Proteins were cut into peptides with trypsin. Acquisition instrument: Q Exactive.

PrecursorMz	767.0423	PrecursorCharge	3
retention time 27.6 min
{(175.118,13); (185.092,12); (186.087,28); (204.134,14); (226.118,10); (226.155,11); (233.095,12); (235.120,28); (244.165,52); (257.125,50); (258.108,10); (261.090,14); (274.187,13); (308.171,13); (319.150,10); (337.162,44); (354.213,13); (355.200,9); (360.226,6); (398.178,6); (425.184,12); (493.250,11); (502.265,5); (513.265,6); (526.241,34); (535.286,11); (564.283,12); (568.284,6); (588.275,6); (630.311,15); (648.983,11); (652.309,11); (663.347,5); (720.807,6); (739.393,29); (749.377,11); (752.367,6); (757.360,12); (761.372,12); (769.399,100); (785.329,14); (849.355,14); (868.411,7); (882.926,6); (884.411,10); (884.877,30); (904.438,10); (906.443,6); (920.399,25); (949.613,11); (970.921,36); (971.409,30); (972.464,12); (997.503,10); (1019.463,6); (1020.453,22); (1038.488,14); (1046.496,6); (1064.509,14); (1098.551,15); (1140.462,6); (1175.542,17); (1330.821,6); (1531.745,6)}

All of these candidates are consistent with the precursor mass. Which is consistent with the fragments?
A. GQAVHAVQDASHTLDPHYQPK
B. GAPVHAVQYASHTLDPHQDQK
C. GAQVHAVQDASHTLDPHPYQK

Answer: A

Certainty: very high
Peak identities: y2 = 244.17 | y4 = 535.29 | y6 = 769.40 | y7 = 884.41 | y8 = 997.50 | y9 = 1098.55 | y15^2 = 868.41 | y17^2 = 972.46 | b2 = 186.09 | b3 = 257.13 | b5 = 493.25 | b6 = 564.28 | b7 = 663.35 | b9 = 906.44 | b11 = 1064.51 | b17^2 = 882.93 | y2-H2O = 226.16 | y3-H2O = 354.21 | y3-NH3 = 355.20 | y6-NH3 = 752.37 | b11-H2O = 1046.50 | b15-NH3^2 = 757.36 | b19-H2O^2 = 1019.46 | p-NH3^3 = 761.37 | int. AVH = 308.17 | int. PHY = 398.18 | int. PHYQ = 526.24